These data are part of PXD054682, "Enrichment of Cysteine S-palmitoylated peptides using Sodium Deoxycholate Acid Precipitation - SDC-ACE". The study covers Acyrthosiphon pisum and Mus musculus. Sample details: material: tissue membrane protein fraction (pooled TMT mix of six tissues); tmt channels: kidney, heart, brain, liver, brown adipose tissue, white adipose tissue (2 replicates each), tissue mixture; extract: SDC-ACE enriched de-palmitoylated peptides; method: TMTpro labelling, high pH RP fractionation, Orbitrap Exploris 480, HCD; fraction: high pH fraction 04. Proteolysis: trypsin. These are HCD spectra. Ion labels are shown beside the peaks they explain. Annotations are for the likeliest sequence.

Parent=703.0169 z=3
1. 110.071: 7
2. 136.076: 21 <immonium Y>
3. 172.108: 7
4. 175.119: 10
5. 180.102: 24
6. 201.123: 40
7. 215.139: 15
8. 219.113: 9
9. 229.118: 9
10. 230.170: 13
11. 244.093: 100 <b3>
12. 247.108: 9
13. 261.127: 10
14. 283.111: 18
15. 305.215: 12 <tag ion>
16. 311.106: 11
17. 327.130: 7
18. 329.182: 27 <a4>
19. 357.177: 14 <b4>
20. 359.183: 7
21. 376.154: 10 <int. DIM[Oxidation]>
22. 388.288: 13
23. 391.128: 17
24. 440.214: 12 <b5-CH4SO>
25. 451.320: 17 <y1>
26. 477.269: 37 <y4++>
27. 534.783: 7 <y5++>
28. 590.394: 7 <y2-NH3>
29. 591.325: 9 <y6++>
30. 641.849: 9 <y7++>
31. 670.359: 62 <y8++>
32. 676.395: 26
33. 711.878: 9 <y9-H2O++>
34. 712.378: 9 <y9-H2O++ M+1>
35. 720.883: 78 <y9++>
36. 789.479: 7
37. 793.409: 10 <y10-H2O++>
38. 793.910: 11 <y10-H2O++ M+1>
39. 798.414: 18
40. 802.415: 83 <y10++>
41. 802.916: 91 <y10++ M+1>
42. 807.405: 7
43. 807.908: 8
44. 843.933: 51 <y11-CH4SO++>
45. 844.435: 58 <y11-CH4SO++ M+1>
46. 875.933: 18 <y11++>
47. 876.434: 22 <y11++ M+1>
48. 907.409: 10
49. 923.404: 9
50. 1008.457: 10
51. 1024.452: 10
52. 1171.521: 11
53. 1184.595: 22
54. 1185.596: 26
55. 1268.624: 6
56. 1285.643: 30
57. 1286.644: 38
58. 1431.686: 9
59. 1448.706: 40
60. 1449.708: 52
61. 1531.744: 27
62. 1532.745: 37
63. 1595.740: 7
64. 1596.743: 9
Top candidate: GADIM[Oxidation]YTGTLDC[Carbamidomethyl]WRK[TMTpro]
Probability: 99%
Next best: -
Formula: C85[13C]7H144N22[15N]2O28S2 | Error: +4.3 ppm | From protein: ADP/ATP translocase 1 (Slc25a4, P48962) | Organism: Mus musculus | Precursor neutral mass: 2106.029 Da